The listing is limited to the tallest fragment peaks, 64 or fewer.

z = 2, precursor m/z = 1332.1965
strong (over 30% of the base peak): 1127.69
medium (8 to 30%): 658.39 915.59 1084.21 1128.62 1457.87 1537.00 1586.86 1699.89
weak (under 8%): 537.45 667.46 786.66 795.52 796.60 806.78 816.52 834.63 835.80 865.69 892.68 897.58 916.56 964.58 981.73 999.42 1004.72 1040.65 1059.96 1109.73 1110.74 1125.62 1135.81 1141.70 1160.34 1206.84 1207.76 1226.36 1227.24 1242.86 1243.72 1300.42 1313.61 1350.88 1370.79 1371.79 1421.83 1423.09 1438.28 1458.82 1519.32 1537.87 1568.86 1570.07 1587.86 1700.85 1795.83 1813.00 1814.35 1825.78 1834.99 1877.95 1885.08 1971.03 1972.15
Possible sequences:
1. VIVANPVSALLESGADPDEKPVEGEK - confident
PTMs: none | Chemical formula: C116H191N29O42 | Monoisotopic mass: 2662.3701 Da | Error: +3.1 ppm | Share of listed intensity explained: 73% | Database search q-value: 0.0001 | From protein: Uncharacterized protein (Tb07.13M20.300, Q57YB5) | Protein positions: 583-608 | Species: Trypanosoma brucei | Precursor neutral mass: 2662.378 Da | Stretches of unproven order: V1-I2, V3-N5, P6-V7, S8-A9, P17-D18, P21-K26
Annotated peaks:
ion	m/z
y_6	658.39
y_7	786.66
b_9-17	834.63
y_8-18	897.58
y_8	915.59
y_8 M+1	916.56
b_10	964.58
y_21^2	1084.21
y_10-18	1109.73
y_10	1127.69
y_10 M+1	1128.62
b_12	1206.84
b_12 M+1	1207.76
y_24^2	1226.36
y_12	1313.61
b_14	1350.88
y_13	1370.79
y_13 M+1	1371.79
b_15	1421.83
y_14	1457.87
y_14 M+1	1458.82
b_16	1537.00
b_16 M+1	1537.87
y_15-18	1568.86
y_15	1586.86
y_15 M+1	1587.86
y_16	1699.89
y_16 M+1	1700.85
y_17	1813.00
b_19	1877.95
y_19	1971.03
y_19 M+1	1972.15

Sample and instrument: The sample originates from Trypanosoma brucei brucei TREU927. The sample: strain: TREU927; material: affinity-purified mitoribosomal small subunit assembly intermediate. The peptides come from proteins digested with trypsin. The mass spectrometer used for acquisition was LTQ Orbitrap Elite. Low-resolution MS/MS; allow 0.5 m/z on fragment masses.